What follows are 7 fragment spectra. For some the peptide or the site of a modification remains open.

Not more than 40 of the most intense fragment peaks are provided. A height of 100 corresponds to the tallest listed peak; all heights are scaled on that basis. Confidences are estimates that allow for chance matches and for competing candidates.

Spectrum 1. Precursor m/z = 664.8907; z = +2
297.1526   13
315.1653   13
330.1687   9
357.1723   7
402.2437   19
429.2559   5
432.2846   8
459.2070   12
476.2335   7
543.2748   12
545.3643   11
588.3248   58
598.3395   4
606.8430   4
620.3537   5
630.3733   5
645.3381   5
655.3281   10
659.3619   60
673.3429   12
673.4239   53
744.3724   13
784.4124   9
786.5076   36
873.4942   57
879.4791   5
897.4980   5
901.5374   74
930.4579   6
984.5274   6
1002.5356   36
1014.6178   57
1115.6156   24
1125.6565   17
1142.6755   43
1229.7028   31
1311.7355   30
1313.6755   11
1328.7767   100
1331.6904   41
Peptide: VSQLDIQIK(hib)AK
P(correct): 85%
Chemical formula: C59H105N15O19
Explained intensity: 52%
Backbone bonds with an ion: 8 of 10
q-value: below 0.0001
Protein match: Early endosome antigen 1 (Eea1, Q8BL66)
Assignments:
297.1526   13 b(3)-H2O
315.1653   13 b(3)
330.1687   9 n/a
357.1723   7 n/a
402.2437   19 n/a
429.2559   5 n/a
432.2846   8 y(3)
459.2070   12 n/a
476.2335   7 n/a
543.2748   12 b(5)
545.3643   11 y(4)
588.3248   58 n/a
598.3395   4 n/a
606.8430   4 y(10)-NH3++
620.3537   5 n/a
630.3733   5 n/a
645.3381   5 n/a
655.3281   10 n/a
659.3619   60 n/a
673.3429   12 n/a
673.4239   53 y(5)
744.3724   13 n/a
784.4124   9 b(7)
786.5076   36 y(6)
873.4942   57 n/a
879.4791   5 n/a
897.4980   5 b(8)
901.5374   74 y(7)
930.4579   6 n/a
984.5274   6 n/a
1002.5356   36 n/a
1014.6178   57 y(8)
1115.6156   24 n/a
1125.6565   17 y(9)-NH3
1142.6755   43 y(9)
1229.7028   31 y(10)
1311.7355   30 n/a
1313.6755   11 n/a
1328.7767   100 parent
1331.6904   41 n/a

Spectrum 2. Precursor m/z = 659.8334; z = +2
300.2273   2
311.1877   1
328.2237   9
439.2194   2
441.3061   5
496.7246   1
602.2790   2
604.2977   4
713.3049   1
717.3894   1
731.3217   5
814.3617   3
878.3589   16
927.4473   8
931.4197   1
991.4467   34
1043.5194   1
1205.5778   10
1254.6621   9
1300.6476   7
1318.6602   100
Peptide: LK(hib)IM(ox)EYYEK
P(correct): 90%
Chemical formula: C61H95N11O19S
Explained intensity: 91%
Backbone bonds with an ion: 7 of 8
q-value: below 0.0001
Protein match: V-type proton ATPase subunit E 1 (Atp6v1e1, P50518)
Assignments:
300.2273   2 a(2)
311.1877   1 n/a
328.2237   9 b(2)
439.2194   2 y(3)
441.3061   5 b(3)
496.7246   1 n/a
602.2790   2 y(4)
604.2977   4 internal K(hib)IM(ox)E
713.3049   1 y(5)-H2O
717.3894   1 b(5)
731.3217   5 y(5)
814.3617   3 y(6)-CH4SO
878.3589   16 y(6)
927.4473   8 y(7)-CH4SO
931.4197   1 n/a
991.4467   34 y(7)
1043.5194   1 b(7)
1205.5778   10 y(8)
1254.6621   9 n/a
1300.6476   7 n/a
1318.6602   100 parent

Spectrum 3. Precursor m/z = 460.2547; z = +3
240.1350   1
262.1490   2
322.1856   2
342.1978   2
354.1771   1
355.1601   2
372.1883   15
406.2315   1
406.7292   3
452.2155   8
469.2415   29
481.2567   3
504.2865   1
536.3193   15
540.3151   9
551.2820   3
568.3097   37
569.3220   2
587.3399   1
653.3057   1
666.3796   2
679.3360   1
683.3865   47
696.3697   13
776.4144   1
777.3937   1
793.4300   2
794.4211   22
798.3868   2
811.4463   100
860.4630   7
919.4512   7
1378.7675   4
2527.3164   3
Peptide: KENPVQFK(hib)FR
P(correct): 90%
Chemical formula: C64H99N17O17
Explained intensity: 88%
Backbone bonds with an ion: 6 of 9
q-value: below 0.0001
Protein match: Ezrin (Ezr, P26040)
Assignments:
240.1350   1 b(2)-H2O
262.1490   2 n/a
322.1856   2 y(2)
342.1978   2 y(4)++
354.1771   1 b(3)-H2O
355.1601   2 b(3)-NH3
372.1883   15 b(3)
406.2315   1 y(5)++
406.7292   3 n/a
452.2155   8 b(4)-NH3
469.2415   29 b(4)
481.2567   3 n/a
504.2865   1 y(7)++
536.3193   15 y(3)
540.3151   9 a(5)
551.2820   3 b(5)-NH3
568.3097   37 b(5)
569.3220   2 n/a
587.3399   1 n/a
653.3057   1 n/a
666.3796   2 n/a
679.3360   1 b(6)-NH3
683.3865   47 y(4)
696.3697   13 b(6)
776.4144   1 n/a
777.3937   1 n/a
793.4300   2 n/a
794.4211   22 y(5)-NH3
798.3868   2 n/a
811.4463   100 y(5)
860.4630   7 n/a
919.4512   7 n/a
1378.7675   4 n/a
2527.3164   3 n/a

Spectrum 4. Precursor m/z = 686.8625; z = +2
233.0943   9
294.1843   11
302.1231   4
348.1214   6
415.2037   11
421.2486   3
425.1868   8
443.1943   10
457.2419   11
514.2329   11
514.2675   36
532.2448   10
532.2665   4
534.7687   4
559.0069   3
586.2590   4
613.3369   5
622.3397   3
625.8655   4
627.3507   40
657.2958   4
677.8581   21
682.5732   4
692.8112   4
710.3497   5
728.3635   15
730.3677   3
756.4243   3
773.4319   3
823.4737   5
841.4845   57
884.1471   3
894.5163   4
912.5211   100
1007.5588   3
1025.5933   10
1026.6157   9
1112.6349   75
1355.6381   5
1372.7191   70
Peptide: EMSLAK(hib)LGYFK
P(correct): 90%
Chemical formula: C64H101N13O18S
Explained intensity: 84%
Backbone bonds with an ion: 9 of 10
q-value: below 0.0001
Protein match: Rab-3A-interacting protein (Rab3ip, Q68EF0)
Assignments:
233.0943   9 a(2)
294.1843   11 y(2)
302.1231   4 n/a
348.1214   6 b(3)
415.2037   11 n/a
421.2486   3 y(6)++
425.1868   8 n/a
443.1943   10 b(4)-H2O
457.2419   11 y(3)
514.2329   11 b(5)-H2O
514.2675   36 y(4)
532.2448   10 b(5)
532.2665   4 n/a
534.7687   4 n/a
559.0069   3 n/a
586.2590   4 n/a
613.3369   5 y(10)-H2O++
622.3397   3 y(10)++
625.8655   4 n/a
627.3507   40 y(5)
657.2958   4 n/a
677.8581   21 parent-H2O++
682.5732   4 n/a
692.8112   4 n/a
710.3497   5 n/a
728.3635   15 b(6)-H2O
730.3677   3 n/a
756.4243   3 n/a
773.4319   3 n/a
823.4737   5 n/a
841.4845   57 y(6)
884.1471   3 n/a
894.5163   4 n/a
912.5211   100 y(7)
1007.5588   3 n/a
1025.5933   10 y(8)
1026.6157   9 n/a
1112.6349   75 y(9)
1355.6381   5 n/a
1372.7191   70 parent

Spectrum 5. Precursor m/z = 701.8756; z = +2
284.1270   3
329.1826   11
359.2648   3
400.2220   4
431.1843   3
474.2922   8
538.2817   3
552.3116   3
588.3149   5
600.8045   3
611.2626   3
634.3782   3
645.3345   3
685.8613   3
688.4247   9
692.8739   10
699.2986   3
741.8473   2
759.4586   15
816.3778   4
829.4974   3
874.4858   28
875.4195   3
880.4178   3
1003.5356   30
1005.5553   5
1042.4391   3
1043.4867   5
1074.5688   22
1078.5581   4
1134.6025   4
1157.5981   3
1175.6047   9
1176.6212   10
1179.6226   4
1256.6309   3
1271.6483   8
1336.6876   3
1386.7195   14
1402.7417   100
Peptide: LNTAEDAK(hib)DVIK
P(correct): 90%
Chemical formula: C60H103N15O23
Explained intensity: 74%
Backbone bonds with an ion: 10 of 11
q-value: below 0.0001
Protein match: Ran GTPase-activating protein 1 (Rangap1, P46061)
Assignments:
284.1270   3 n/a
329.1826   11 b(3)
359.2648   3 y(3)
400.2220   4 b(4)
431.1843   3 n/a
474.2922   8 y(4)
538.2817   3 n/a
552.3116   3 n/a
588.3149   5 y(10)++
600.8045   3 n/a
611.2626   3 n/a
634.3782   3 n/a
645.3345   3 y(11)++
685.8613   3 n/a
688.4247   9 y(5)
692.8739   10 parent-H2O++
699.2986   3 n/a
741.8473   2 n/a
759.4586   15 y(6)
816.3778   4 n/a
829.4974   3 n/a
874.4858   28 y(7)
875.4195   3 n/a
880.4178   3 n/a
1003.5356   30 y(8)
1005.5553   5 n/a
1042.4391   3 n/a
1043.4867   5 n/a
1074.5688   22 y(9)
1078.5581   4 n/a
1134.6025   4 n/a
1157.5981   3 y(10)-H2O
1175.6047   9 y(10)
1176.6212   10 n/a
1179.6226   4 n/a
1256.6309   3 b(11)
1271.6483   8 y(11)-H2O
1336.6876   3 n/a
1386.7195   14 n/a
1402.7417   100 parent

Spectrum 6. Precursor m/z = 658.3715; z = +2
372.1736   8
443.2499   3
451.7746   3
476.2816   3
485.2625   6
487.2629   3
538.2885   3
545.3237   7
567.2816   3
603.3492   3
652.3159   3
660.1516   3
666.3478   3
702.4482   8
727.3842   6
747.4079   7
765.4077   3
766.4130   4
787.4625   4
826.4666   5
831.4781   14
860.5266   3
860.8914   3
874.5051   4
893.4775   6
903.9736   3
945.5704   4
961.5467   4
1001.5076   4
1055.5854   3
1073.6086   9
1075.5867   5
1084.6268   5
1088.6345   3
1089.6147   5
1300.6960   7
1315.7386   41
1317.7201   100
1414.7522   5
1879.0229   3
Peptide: LEEIEIVKEK(hib)
P(correct): 45%
Runners-up: LEEIEIVK(hib)EK (45%)
The doubt is over which residue is modified.
Protein match: NFX1-type zinc finger-containing protein 1 (Znfx1, Q8R151)
Assignments (best match):
372.1736   8 b(3)
443.2499   3 n/a
451.7746   3 n/a
476.2816   3 n/a
485.2625   6 b(4)
487.2629   3 n/a
538.2885   3 n/a
545.3237   7 n/a
567.2816   3 n/a
603.3492   3 n/a
652.3159   3 n/a
660.1516   3 n/a
666.3478   3 n/a
702.4482   8 y(5)
727.3842   6 b(6)
747.4079   7 n/a
765.4077   3 n/a
766.4130   4 n/a
787.4625   4 n/a
826.4666   5 b(7)
831.4781   14 y(6)
860.5266   3 n/a
860.8914   3 n/a
874.5051   4 n/a
893.4775   6 n/a
903.9736   3 n/a
945.5704   4 n/a
961.5467   4 n/a
1001.5076   4 n/a
1055.5854   3 y(8)-H2O
1073.6086   9 y(8)
1075.5867   5 n/a
1084.6268   5 n/a
1088.6345   3 n/a
1089.6147   5 n/a
1300.6960   7 n/a
1315.7386   41 parent
1317.7201   100 n/a
1414.7522   5 n/a
1879.0229   3 n/a

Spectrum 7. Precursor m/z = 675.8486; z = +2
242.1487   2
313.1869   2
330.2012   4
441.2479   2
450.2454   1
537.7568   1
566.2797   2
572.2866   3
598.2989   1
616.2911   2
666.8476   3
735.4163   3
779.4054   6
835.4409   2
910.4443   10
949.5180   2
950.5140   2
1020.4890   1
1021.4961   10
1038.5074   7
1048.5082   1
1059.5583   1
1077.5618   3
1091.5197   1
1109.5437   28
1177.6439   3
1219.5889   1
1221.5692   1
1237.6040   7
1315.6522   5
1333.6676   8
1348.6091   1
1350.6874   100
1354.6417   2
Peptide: LQAQMK(hib)DFQR
P(correct): 90%
Chemical formula: C58H95N17O18S
Explained intensity: 77%
Backbone bonds with an ion: 7 of 9
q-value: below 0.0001
Protein match: Myosin-11 (Myh11, O08638)
Assignments:
242.1487   2 b(2)
313.1869   2 b(3)
330.2012   4 n/a
441.2479   2 b(4)
450.2454   1 y(3)
537.7568   1 n/a
566.2797   2 n/a
572.2866   3 b(5)
598.2989   1 n/a
616.2911   2 n/a
666.8476   3 parent-H2O++
735.4163   3 n/a
779.4054   6 y(5)
835.4409   2 n/a
910.4443   10 y(6)
949.5180   2 n/a
950.5140   2 n/a
1020.4890   1 y(7)-H2O
1021.4961   10 n/a
1038.5074   7 y(7)
1048.5082   1 b(8)
1059.5583   1 n/a
1077.5618   3 n/a
1091.5197   1 y(8)-H2O
1109.5437   28 y(8)
1177.6439   3 n/a
1219.5889   1 y(9)-H2O
1221.5692   1 n/a
1237.6040   7 y(9)
1315.6522   5 n/a
1333.6676   8 n/a
1348.6091   1 n/a
1350.6874   100 parent
1354.6417   2 n/a

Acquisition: Organism(s): Mus musculus. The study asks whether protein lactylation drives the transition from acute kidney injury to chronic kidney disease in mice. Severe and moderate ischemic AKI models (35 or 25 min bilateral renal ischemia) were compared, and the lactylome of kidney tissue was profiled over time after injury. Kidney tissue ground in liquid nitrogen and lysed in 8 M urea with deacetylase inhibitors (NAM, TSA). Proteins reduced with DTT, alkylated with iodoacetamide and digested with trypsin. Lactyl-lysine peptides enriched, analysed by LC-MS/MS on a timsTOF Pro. Protein digestion was performed with trypsin. Mass spectrometer: timsTOF Pro. The peak lists were processed by MaxQuant, which moves fragments of known charge to their 1+ m/z.